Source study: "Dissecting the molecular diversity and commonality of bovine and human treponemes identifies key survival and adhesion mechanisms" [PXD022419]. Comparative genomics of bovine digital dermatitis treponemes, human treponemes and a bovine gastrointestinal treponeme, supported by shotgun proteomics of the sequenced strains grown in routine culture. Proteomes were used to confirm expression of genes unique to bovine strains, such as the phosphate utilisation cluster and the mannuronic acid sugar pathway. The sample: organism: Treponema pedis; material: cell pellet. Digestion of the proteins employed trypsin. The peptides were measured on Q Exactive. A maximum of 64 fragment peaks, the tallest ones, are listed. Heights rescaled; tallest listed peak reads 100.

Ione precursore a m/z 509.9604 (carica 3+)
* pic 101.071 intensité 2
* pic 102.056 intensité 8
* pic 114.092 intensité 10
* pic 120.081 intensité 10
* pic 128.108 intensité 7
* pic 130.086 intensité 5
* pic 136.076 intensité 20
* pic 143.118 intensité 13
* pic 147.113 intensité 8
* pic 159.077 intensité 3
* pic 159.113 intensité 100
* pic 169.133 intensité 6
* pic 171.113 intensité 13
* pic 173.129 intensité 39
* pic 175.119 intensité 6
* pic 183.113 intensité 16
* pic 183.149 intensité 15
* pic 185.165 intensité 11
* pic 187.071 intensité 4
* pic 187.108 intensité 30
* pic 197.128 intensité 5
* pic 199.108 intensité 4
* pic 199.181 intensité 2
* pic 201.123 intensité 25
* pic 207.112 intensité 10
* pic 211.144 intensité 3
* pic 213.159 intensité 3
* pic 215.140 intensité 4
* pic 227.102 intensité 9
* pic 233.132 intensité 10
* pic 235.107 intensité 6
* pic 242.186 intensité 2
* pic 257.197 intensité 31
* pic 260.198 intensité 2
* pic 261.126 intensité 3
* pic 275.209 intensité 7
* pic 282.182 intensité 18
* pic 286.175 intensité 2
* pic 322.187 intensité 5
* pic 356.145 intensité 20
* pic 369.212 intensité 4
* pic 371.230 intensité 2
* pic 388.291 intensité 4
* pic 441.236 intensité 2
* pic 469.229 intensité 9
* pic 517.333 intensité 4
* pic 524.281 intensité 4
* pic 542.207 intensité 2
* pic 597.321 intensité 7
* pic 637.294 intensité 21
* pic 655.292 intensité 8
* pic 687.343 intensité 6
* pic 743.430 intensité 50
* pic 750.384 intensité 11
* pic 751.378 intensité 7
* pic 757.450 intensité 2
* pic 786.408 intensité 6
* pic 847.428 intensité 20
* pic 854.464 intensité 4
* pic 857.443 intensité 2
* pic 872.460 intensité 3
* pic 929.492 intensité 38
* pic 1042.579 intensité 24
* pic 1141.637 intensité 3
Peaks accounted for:
159.113,a2
743.430,y6
929.492,y8
257.197,y2-H2O
187.108,b2
1042.579,y9
356.145,int. EPE
469.229,int. PEEL
102.056,Imm-E
147.113,y1
597.321,int. PEELK
275.209,y2
130.086,y1-NH3
517.333,y4
369.212,b4-H2O
854.464,y7-H2O
388.291,y3
872.460,y7
1141.637,y10
371.230,int. ELK
286.175,b3
Proposed peptides:
#1 SVVTVIGEPEELKK | 99%
Molecular formula: C68H118N16O23
Calculated mass: 1526.8556 Da
Precursor mass error: +2.5 ppm
Bonds covered: 11 of 13
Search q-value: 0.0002
From protein: glutamate formimidoyltransferase (TPE_0827, S5ZYW3)
Protein positions: 47-60
Precursor neutral mass: 1526.859 Da